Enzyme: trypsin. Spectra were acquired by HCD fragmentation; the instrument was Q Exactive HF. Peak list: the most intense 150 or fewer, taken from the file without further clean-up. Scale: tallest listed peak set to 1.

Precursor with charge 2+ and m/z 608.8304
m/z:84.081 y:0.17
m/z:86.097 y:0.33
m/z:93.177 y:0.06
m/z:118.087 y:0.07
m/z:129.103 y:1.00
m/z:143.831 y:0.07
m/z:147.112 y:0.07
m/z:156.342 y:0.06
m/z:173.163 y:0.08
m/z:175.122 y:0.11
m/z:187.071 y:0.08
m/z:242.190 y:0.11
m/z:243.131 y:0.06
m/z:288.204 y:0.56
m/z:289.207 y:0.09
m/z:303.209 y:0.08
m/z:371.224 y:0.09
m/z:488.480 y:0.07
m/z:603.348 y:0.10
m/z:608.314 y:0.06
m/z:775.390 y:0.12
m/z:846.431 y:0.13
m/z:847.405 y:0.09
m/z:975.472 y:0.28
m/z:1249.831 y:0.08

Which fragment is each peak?
y_1 at 175.122, y_2 at 288.204, y_5 at 603.348, y_7 at 775.390, y_8 at 846.431, y_9 at 975.472, b_2 at 242.190, b_3 at 371.224, imm(K-NH3) at 84.081, imm(L/I) at 86.097, y_2+i at 289.207

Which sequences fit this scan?
LKEAGDISDLR (0.99)

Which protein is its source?
ATP-dependent 6-phosphofructokinase (pfkA, Q04L24, Streptococcus pneumoniae), residues 234 to 244.

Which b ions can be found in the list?
b2 and b3.

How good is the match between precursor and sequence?
The theoretical value, m/z 608.8302, yields a relative error of +0.3 ppm.